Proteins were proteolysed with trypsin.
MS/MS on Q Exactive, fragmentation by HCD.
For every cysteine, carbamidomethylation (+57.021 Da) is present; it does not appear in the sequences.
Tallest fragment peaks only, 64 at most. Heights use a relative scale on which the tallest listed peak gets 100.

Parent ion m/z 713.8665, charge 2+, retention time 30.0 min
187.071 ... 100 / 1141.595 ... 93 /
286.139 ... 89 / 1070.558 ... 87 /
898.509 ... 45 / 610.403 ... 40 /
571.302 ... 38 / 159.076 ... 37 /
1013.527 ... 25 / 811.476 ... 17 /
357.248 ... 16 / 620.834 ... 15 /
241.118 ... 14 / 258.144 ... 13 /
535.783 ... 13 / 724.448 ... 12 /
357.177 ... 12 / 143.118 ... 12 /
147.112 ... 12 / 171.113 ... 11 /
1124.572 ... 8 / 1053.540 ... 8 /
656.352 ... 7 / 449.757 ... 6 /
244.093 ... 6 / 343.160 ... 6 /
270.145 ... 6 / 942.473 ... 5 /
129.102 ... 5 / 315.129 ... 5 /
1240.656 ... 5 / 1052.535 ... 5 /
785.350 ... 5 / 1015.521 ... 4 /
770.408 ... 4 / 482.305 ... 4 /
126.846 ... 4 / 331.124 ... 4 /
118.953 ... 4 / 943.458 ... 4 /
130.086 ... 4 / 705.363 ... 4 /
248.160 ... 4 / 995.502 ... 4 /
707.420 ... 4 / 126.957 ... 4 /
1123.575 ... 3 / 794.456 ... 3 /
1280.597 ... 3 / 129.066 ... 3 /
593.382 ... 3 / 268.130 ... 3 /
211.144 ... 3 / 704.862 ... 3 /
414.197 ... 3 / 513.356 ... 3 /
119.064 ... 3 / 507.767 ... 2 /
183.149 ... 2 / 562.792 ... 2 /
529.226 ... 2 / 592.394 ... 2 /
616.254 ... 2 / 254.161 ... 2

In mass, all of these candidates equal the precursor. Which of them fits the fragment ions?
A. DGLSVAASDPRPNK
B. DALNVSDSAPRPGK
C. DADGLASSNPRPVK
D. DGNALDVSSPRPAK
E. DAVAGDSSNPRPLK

DAVAGDSSNPRPLK, choice E. b and y ions matched to peaks: 5 for A, 7 for B, 5 for C, 2 for D and 22 for E.

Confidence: 0.99
Peak identities: {"129.07": "AG internal", "129.10": "y1-H2O", "130.09": "y1-NH3", "143.12": "AV-CO internal", "147.11": "y1", "159.08": "a2", "171.11": "AV internal", "183.15": "PL-CO internal", "187.07": "b2", "211.14": "PL internal", "244.09": "AGD internal", "254.16": "PR internal", "258.14": "a3", "268.13": "b3-H2O", "286.14": "b3", "331.12": "AGDS internal", "343.16": "VAGD internal", "357.18": "b4", "357.25": "y3", "414.20": "b5", "449.76": "y8^2+", "513.36": "y4", "529.23": "b6", "535.78": "y10^2+", "562.79": "y11-NH3^2+", "571.30": "y11^2+", "593.38": "y5-NH3", "610.40": "y5", "616.25": "b7", "620.83": "y12^2+", "656.35": "y13^2+", "704.86": "parent-H2O^2+", "705.36": "parent-H2O^2+ 13C", "707.42": "y6-NH3", "724.45": "y6", "794.46": "y7-NH3", "811.48": "y7", "898.51": "y8", "1013.53": "y9", "1052.54": "y10-H2O", "1053.54": "y10-NH3", "1070.56": "y10", "1123.58": "y11-H2O", "1124.57": "y11-NH3", "1141.60": "y11", "1240.66": "y12"}